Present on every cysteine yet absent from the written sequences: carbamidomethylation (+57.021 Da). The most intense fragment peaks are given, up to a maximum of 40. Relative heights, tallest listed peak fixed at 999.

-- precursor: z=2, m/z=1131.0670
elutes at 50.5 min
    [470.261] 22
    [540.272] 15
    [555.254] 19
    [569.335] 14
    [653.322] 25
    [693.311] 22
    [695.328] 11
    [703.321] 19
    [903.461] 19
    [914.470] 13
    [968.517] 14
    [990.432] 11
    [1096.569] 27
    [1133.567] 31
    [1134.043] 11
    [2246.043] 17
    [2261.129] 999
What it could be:
1. VAIDAVNETIVMNVVHMDYK (prob. 60%)
Observed mass: 2260.119 Da
Peak labels: 470.26 is b5, 569.34 is b6, 693.31 is y5, 2261.13 is parent

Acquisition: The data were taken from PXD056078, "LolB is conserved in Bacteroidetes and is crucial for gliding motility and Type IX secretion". The biological source of the sample is Flavobacterium johnsoniae. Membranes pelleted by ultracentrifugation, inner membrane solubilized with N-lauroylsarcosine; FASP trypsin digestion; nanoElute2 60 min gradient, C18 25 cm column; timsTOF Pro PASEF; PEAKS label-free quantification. The proteins had been digested by trypsin. The peptides were measured on timsTOF Pro.